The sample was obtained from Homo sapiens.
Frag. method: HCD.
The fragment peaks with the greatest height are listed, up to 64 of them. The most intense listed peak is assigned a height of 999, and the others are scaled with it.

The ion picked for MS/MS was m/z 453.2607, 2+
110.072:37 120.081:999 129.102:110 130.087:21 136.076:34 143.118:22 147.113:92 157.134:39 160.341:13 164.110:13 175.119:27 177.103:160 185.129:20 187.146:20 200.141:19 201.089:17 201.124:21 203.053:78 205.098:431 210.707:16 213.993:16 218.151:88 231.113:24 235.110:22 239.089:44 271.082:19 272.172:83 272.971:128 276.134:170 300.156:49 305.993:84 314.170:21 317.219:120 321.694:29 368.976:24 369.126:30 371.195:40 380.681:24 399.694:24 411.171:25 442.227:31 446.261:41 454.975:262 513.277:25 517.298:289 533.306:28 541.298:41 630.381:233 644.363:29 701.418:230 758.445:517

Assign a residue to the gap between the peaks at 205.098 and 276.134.
Taking the difference yields 71.036, in agreement with alanine (A), residue mass 71.037.

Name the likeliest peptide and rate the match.
FGALAEVAK (0.99)

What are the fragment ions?
imm. F = 120.081, y1-H2O = 129.102, y1-NH3 = 130.087, y1 = 147.113, int AL-CO = 157.134, a2 = 177.103, int AL = 185.129, y2-H2O = 200.141, int AE = 201.089, y2-NH3 = 201.124, b2 = 205.098, y2 = 218.151, b3 = 276.134, int AEV = 300.156, int LAE = 314.170, y3 = 317.219, int AEVA = 371.195, y4 = 446.261, y5 = 517.298, y6 = 630.381, y7 = 701.418, y8 = 758.445

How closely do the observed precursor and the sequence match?
Error in ppm: +5.5 (calculated m/z 453.2582).

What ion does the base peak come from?
It is imm. F at m/z 120.081: the immonium ion of phenylalanine.

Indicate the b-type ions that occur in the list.
b2 and b3.

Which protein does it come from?
Atypical kinase COQ8A, mitochondrial (COQ8A, Q8NI60), residues 226 to 234.